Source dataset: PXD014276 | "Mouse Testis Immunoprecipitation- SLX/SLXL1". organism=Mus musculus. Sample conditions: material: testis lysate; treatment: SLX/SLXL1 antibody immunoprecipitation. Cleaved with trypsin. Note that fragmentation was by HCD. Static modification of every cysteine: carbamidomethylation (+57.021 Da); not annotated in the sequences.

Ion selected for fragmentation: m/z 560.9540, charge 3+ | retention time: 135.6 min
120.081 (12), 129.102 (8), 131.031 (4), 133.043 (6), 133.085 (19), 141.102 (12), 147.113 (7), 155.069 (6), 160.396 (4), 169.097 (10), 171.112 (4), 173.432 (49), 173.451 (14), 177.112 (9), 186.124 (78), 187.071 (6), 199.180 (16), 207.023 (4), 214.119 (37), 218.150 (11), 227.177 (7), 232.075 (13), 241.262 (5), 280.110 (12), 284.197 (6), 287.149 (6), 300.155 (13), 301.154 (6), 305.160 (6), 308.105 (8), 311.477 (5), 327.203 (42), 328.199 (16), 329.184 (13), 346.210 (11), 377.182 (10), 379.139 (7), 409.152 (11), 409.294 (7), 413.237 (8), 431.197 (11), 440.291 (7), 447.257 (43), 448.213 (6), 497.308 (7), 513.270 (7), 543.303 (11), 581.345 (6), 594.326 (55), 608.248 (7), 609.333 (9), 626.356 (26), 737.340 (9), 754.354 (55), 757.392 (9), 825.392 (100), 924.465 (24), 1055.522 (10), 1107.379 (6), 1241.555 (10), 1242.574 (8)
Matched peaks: {"y1": 147.113, "y2": 218.150, "y3": 346.210, "y4": 447.257, "y5": 594.326, "y6": 754.354, "y7": 825.392, "y8": 924.465, "y9": 1055.522, "y11": 1241.555, "b2": 214.119, "b3": 327.203, "b4": 440.291, "b5": 497.308, "b6": 626.356, "b7": 757.392, "y1-H2O": 129.102, "y3-H2O": 328.199, "y3-NH3": 329.184, "y6-NH3": 737.340, "b6-NH3": 609.333, "a2": 186.124, "int(LG)": 171.112, "int(GE)": 187.071, "int(IL-CO)": 199.180, "int(IL)": 227.177, "int(AC)": 232.075, "int(CF-CO)": 280.110, "int(ILG)": 284.197, "int(LGE)": 300.155, "int(TQA)": 301.154, "int(CF)": 308.105, "int(FTQ)": 377.182, "int(CFT)": 409.152, "int(ILGE)": 413.237, "int(LGEM)": 431.197, "imm F": 120.081, "imm C(cam)": 133.043}
Sequences that fit:
1. NVILGEMVACFTQAK 0.99
PTMs: only the fixed ones
Precursor error: +1.6 ppm
Bond coverage: 13 of 14
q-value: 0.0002
Protein: Tripartite motif-containing 80 (Trim80, Q3V061)
Species: Mus musculus
Precursor neutral mass: 1679.840 Da